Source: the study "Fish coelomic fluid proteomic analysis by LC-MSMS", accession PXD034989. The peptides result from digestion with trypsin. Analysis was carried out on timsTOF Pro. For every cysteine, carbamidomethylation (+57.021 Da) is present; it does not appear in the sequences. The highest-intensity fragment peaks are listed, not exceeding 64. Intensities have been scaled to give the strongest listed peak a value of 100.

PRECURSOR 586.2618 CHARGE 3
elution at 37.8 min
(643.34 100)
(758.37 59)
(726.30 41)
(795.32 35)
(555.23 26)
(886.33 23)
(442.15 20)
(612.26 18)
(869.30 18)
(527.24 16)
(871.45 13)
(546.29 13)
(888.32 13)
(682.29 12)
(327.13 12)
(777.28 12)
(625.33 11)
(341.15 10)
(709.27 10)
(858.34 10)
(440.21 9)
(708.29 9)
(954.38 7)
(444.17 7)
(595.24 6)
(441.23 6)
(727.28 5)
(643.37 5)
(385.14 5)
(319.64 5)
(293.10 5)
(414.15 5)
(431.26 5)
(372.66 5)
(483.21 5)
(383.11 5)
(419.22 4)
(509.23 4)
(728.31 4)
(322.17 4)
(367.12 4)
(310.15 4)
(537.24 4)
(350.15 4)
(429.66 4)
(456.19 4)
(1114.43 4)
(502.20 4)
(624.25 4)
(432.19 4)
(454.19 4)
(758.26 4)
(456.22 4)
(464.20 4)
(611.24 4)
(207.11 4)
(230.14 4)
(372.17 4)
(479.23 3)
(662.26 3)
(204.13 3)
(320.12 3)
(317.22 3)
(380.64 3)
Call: SCHGIGNCLDPDNLGK - 99%
Mods: only the fixed ones
Elemental formula: C70H113N23O26S2
Calculated mass: 1755.7669 Da
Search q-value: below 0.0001
Observed mass: 1755.764 Da
Fragment matches: 643.34 -> y6 | 758.37 -> y7 | 726.30 -> b7 | 555.23 -> b5 | 886.33 -> b8 | 442.15 -> b4 | 612.26 -> b6 | 869.30 -> b8-NH3 | 527.24 -> a5 | 871.45 -> y8 | 546.29 -> y5 | 327.13 -> internal PDN | 625.33 -> y6-H2O | 709.27 -> b7-NH3 | 858.34 -> a8 | 440.21 -> internal PDNL | 708.29 -> b7-H2O | 414.15 -> a4 | 431.26 -> y4 | 322.17 -> y6++ | 367.12 -> b3-H2O | 1114.43 -> b10 | 204.13 -> y2 | 317.22 -> y3